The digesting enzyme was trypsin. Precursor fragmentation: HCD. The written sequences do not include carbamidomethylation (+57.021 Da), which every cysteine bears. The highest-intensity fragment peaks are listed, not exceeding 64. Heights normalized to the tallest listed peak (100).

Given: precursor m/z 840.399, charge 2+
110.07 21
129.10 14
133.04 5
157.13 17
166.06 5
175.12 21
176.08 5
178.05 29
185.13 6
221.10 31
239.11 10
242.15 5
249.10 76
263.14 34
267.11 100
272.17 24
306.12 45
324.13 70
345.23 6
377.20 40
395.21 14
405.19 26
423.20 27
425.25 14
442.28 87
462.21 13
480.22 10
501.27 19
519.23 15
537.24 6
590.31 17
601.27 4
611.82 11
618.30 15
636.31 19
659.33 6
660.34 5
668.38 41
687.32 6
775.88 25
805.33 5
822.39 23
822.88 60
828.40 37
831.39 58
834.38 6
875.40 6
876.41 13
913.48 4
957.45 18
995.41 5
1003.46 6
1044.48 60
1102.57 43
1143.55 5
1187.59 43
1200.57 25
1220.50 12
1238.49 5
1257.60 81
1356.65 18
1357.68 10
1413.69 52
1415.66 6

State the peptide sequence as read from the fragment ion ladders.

The precursor sits at m/z 840.399 with charge 2+, so the neutral mass is 1678.783 Da.

The y series is read from the C-terminus and starts from water plus a proton (19.018):
y1 175.12: +156.10 = R
y3 345.23: +170.11 = a gap that could be A + V, or G + L/I
y4 442.28: +97.05 = P
y6 668.38: +226.10 = a gap that could be E + P
y7 828.40: +160.02 = C(+57.02)
y8 957.45: +129.05 = perhaps E
y9 1044.48: +87.03 = S
y10 1143.55: +99.07 = V
y11 1200.57: +57.02 = G
y12 1257.60: +57.03 = G
y13 1356.65: +99.05 = V
y14 1413.69: +57.04 = G
From the end of the y ladder to the whole peptide (MH+): 266.10 = a gap that could be E + H

b series from the N-terminal end, starting value H+ (1.007):
b2 267.11: +266.10 = a gap that could be E + H
b3 324.13: +57.02 = G
b4 423.20: +99.07 = V
b5 480.22: +57.02 = G
b6 537.24: +57.02 = G
b7 636.31: +99.07 = V

Sequence with mass gaps: (266.10 Da)GVGGVS(129.05 Da)C(226.10 Da)P(170.11 Da)R.

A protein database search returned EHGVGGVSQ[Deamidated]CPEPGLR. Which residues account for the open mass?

266.10 Da is EH, whose residues add up to 266.102.
129.05 Da is Q[Deamidated], whose residues add up to 129.043.
226.10 Da is PE, whose residues add up to 226.095.
170.11 Da is GL, whose residues add up to 170.106.
Peptide mass: 1678.773 Da (calculated).

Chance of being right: 0.99
Fragment annotation: 110.07: immonium H | 133.04: immonium C(cam) | 175.12: y1 | 239.11: a2 | 249.10: b2-H2O | 267.11: b2 | 306.12: b3-H2O | 324.13: b3 | 345.23: y3 | 395.21: a4 | 405.19: b4-H2O | 423.20: b4 | 425.25: y4-NH3 | 442.28: y4 | 462.21: b5-H2O | 480.22: b5 | 519.23: b6-H2O | 537.24: b6 | 618.30: b7-H2O | 636.31: b7 | 668.38: y6 | 775.88: y15²⁺ | 828.40: y7 | 831.39: prec-H2O²⁺ | 834.38: b9-H2O | 957.45: y8 | 1044.48: y9 | 1143.55: y10 | 1200.57: y11 | 1220.50: b12-H2O | 1257.60: y12 | 1356.65: y13 | 1413.69: y14